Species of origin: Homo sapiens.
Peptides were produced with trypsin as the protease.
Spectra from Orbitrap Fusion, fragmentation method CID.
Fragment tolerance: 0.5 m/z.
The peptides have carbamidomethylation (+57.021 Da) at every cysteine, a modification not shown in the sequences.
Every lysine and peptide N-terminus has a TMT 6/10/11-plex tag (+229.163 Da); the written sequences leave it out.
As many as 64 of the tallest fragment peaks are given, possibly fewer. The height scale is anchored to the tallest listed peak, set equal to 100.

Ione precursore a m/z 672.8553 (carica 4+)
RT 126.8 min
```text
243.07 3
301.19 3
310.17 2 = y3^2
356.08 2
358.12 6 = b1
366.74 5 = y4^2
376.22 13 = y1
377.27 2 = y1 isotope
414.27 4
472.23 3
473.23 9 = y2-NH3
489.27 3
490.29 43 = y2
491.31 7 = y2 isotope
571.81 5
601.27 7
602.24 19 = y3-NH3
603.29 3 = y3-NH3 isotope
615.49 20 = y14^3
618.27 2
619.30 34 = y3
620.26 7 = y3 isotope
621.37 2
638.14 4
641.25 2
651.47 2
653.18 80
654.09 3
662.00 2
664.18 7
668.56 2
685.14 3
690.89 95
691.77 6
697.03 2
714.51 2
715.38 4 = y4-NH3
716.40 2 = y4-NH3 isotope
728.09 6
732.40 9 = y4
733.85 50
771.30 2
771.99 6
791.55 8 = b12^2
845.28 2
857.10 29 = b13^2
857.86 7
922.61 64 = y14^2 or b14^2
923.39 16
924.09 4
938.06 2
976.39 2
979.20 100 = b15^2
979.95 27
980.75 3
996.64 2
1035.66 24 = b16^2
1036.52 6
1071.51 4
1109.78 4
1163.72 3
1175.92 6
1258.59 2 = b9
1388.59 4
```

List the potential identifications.
QTWTVQNNGHSVMMLLENK - high, 99%

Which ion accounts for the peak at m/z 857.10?
Ion b13^2 is the peak at m/z 857.10: the first 13 residues (QTWTVQNNGHSVM), charge 2+.